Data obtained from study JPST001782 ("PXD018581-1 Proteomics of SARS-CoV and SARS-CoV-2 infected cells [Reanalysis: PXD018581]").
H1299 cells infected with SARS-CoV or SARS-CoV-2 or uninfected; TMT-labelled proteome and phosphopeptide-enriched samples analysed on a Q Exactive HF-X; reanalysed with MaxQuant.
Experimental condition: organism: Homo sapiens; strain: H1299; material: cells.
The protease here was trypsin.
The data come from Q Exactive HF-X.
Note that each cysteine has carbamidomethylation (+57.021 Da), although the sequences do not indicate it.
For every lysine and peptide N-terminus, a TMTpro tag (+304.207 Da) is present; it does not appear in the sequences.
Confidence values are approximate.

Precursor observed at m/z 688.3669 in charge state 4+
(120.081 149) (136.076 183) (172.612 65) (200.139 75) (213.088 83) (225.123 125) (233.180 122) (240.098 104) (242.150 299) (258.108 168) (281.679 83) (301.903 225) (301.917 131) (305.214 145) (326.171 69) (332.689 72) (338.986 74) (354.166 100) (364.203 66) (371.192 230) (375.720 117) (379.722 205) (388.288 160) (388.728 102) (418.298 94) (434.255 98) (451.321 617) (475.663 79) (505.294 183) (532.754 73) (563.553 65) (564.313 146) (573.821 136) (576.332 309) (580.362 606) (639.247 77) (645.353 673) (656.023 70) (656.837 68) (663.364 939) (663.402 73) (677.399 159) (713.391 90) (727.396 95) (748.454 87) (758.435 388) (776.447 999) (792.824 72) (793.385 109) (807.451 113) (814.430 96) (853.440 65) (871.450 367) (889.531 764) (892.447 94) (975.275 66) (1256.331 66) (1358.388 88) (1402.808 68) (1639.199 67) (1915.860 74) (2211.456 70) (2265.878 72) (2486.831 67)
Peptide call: EAASILQELQVETYGSM(+15.99)EK (confidence 99%)
Modified residues: oxidation on M17; Chemical formula: C107[13C]14H198N24[15N]4O41S; Calculated mass: 2749.4341 Da; Share of listed intensity explained: 67%; Observed mass: 2749.438 Da
What each peak is:
136.08  imm. Y
240.10  int QE-18
242.15  int LQ
258.11  int QE
281.68  y2-18(2+)
305.21  cleaved tag
364.20  y3(2+)
371.19  int LQE
434.26  b1
451.32  y1
505.29  b2
576.33  b3
580.36  y2
645.35  b4-18
663.36  b4
663.40  y3-64
727.40  y3
748.45  a5
758.44  b5-18
776.45  b5
807.45  y5-64
814.43  y4
853.44  y5-18
871.45  y5
889.53  b6